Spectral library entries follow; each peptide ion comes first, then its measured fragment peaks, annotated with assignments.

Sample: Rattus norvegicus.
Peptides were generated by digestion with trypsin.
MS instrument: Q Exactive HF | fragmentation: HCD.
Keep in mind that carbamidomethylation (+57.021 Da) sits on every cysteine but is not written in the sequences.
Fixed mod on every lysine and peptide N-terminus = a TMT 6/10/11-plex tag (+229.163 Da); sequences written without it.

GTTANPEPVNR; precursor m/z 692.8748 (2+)
107.967 6
110.072 3
112.088 3 immonium R-NH3
115.088 3
118.681 2
136.275 2
175.119 24 y1
184.601 2
217.654 23
227.103 3 internal PE
229.129 2
230.171 17 tag ion
248.182 5
255.110 3
272.136 8 y2-NH3
287.192 6 b1
304.295 4
311.173 3 internal PVN
334.146 2
335.143 3
358.228 12
388.240 7 b2
397.430 2
411.538 2
451.231 4
465.484 2
468.260 15 y4-NH3
485.284 45 y4
489.289 7 b3
546.298 3
560.326 8 b4
561.336 2
562.058 2
578.282 3
644.366 2
646.375 3 a5
652.380 8
652.881 100
670.861 6
674.368 31 b5
683.870 7 parent-H2O^2
684.361 13 parent-NH3^2
711.379 13 y6
808.405 3
825.418 4 y7
856.419 3
872.470 5 a7
883.438 4 b7-NH3
896.460 3 y8
900.464 37 b7
902.461 3
997.508 7 b8
1007.649 2
1096.588 3 b9
1098.560 3 y10
1155.559 5
1210.619 5 b10
1211.591 5
1226.611 9
1227.620 19
ID confidence: 99%